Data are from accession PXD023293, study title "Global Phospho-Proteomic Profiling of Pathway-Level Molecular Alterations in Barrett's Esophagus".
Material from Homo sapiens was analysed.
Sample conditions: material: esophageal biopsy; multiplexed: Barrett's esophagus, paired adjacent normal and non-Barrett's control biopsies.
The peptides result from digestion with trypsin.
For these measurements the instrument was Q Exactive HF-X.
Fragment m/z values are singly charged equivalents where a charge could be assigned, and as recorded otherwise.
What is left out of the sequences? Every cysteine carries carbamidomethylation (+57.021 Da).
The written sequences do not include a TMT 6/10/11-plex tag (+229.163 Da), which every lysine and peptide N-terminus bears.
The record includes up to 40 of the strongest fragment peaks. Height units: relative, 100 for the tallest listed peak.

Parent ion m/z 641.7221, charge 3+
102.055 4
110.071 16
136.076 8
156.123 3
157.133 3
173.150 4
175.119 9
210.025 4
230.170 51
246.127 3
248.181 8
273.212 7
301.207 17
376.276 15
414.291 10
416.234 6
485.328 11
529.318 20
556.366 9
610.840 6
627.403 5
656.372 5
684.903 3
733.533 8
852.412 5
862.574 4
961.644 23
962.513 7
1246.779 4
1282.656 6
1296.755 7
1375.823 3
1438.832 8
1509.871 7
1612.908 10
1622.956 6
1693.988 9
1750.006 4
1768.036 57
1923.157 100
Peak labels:
mz,ion
1923.16,parent
230.17,whole tag
376.28,y1
485.33,b3
414.29,b2
556.37,b4
1438.83,y10
136.08,imm(Y)
1509.87,y11
Suggested sequence: LAAAVLYFCPVLK (0.60); alternatively ALDDMISTLKK via the M+1 peak (0.05)
Observed mass: 1922.144 Da